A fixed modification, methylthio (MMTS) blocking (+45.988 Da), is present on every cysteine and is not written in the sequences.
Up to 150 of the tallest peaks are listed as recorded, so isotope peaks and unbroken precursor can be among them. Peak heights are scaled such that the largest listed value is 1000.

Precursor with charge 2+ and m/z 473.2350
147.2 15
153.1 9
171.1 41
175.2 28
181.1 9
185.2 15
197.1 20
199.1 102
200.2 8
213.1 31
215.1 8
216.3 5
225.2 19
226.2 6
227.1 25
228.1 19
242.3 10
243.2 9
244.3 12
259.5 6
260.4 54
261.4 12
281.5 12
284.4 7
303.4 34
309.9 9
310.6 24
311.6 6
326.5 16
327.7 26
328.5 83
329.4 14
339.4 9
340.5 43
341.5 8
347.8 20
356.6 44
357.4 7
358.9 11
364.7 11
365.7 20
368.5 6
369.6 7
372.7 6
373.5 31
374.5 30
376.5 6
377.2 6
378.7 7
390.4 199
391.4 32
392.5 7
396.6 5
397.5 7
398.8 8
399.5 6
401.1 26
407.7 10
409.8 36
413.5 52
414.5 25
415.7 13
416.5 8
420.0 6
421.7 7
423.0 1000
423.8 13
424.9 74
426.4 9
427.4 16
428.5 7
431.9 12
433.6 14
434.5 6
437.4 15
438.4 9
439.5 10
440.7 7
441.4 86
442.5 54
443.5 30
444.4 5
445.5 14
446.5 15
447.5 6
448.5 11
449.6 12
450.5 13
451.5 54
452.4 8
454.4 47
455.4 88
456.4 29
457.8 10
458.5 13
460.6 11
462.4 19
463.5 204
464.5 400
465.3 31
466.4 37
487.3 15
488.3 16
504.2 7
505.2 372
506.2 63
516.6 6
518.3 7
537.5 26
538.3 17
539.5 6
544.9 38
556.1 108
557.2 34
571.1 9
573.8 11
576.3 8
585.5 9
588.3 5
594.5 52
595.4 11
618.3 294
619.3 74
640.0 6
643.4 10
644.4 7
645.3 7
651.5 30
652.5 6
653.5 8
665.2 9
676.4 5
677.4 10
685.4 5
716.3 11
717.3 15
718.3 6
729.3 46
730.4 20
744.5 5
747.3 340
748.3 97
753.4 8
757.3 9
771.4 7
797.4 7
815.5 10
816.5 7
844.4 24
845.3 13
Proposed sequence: TPELDSQR - almost certain, 99%
Formula: C38H64N12O16
Calculated monoisotopic mass: 944.4563 Da
Mass error: -0.9 ppm
Backbone bonds with an ion: 6 of 7
Protein: K Homology domain-containing protein (BEMITA_LOCUS978, A0A9P0EW62)
Location: 1201-1208
Neutral mass: 944.455 Da
Order not fixed by the main ion series: S6-Q7
Ions assigned:
- 171.1: a2+
- 175.2: y1+
- 199.1: b2+
- 390.4: y3+
- 391.4: y3+ 13C
- 423.0: y7++
- 441.4: b4+
- 464.5: prec-H2O++
- 505.2: y4+
- 506.2: y4+ 13C
- 556.1: b5+
- 557.2: b5+ 13C
- 618.3: y5+
- 619.3: y5+ 13C
- 729.3: y6-H2O+
- 747.3: y6+
- 748.3: y6+ 13C
- 844.4: y7+
- 845.3: y7+ 13C

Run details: The analysed material came from Bemisia tabaci. Sample conditions: material: whole adult insects; medium: cotton seedlings. The enzyme used for digestion was trypsin. Tandem mass spectra were obtained on LTQ Orbitrap Velos. Fragment m/z values are accurate only to about 0.5.